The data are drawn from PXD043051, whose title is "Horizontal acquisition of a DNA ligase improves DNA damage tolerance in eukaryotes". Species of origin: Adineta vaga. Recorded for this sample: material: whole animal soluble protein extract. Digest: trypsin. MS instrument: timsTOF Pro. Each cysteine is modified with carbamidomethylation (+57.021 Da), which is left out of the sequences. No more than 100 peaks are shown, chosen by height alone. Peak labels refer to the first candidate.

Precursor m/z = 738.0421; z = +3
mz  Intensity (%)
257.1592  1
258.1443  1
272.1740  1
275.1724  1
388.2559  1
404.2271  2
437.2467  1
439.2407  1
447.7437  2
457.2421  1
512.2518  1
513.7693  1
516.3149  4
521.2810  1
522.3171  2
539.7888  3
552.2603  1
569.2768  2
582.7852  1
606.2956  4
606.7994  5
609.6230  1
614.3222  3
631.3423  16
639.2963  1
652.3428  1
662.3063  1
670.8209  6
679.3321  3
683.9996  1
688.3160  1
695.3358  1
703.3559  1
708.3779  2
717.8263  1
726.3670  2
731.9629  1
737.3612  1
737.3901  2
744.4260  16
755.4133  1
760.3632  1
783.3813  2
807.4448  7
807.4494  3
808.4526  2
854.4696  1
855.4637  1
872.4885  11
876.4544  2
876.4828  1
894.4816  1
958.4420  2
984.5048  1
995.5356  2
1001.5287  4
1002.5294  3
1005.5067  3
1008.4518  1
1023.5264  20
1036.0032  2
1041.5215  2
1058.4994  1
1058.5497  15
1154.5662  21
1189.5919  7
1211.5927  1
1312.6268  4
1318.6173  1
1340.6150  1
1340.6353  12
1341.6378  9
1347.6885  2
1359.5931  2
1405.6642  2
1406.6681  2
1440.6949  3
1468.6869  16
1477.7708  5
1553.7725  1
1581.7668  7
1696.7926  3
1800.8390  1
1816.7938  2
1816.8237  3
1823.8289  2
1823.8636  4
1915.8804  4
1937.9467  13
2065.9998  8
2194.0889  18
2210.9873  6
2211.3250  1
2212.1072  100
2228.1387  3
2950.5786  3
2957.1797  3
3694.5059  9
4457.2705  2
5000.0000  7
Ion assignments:
257.1592,y2-18
258.1443,y2-17
275.1724,y2
388.2559,y3
404.2271,b7^2+
447.7437,b8^2+
516.3149,y4
522.3171,b4
569.2768,b10-17^2+
606.2956,b11^2+
606.7994,b11^2+ isotope
614.3222,y5-17
631.3423,y5
662.3063,b12-17^2+
670.8209,b12^2+
708.3779,b6
744.4260,y6
807.4494,b7
808.4526,b7 isotope
854.4696,y7-18
872.4885,y7
894.4816,b8
984.5048,y8-17
995.5356,a9
1001.5287,y8
1002.5294,y8 isotope
1005.5067,b9-18
1023.5264,b9
1041.5215,y9-17
1058.5497,y9
1154.5662,b10
1189.5919,y10
1211.5927,b11
1312.6268,a12
1340.6353,b12
1341.6378,b12 isotope
1405.6642,y12
1406.6681,y12 isotope
1440.6949,a13
1468.6869,b13
1553.7725,a14
1581.7668,b14
1696.7926,b15
1800.8390,y16-18
1937.9467,b17
2065.9998,b18
2212.1072,parent
Leading candidate: KKHQDAVSEMGEQIDQLQK [near certain]
Modified residues: none
Elemental formula: C92H154N28O33S
Calculated monoisotopic mass: 2211.0954 Da
Explained intensity: 73%
Bonds covered: 14 of 18
Measured neutral mass: 2211.104 Da
Stretches of unproven order: K1-Q4, D5-A6